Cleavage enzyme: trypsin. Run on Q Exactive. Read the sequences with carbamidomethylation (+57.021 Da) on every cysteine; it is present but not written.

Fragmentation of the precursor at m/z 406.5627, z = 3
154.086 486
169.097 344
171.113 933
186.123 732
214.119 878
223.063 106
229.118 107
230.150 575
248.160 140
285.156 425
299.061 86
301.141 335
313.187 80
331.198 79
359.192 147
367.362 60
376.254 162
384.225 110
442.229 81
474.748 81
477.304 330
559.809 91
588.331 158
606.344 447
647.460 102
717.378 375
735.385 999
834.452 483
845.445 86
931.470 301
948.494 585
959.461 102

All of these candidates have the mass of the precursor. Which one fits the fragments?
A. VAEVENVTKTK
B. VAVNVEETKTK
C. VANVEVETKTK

Final answer: B, VAVNVEETKTK.

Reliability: firm
Assignments: 248.160 (y2), 376.254 (y3), 477.304 (y4), 606.344 (y5), 735.385 (y6), 834.452 (y7), 948.494 (y8), 474.748 (y8²⁺), 559.809 (y10²⁺), 171.113 (b2), 384.225 (b4), 230.150 (y2-H2O), 588.331 (y5-H2O), 717.378 (y6-H2O), 359.192 (y6-H2O²⁺), 931.470 (y8-NH3), 186.123 (int. VN-CO), 214.119 (int. VN), 229.118 (int. VE), 285.156 (int. AVN), 313.187 (int. VNV), 331.198 (int. TKT), 442.229 (int. VNVE)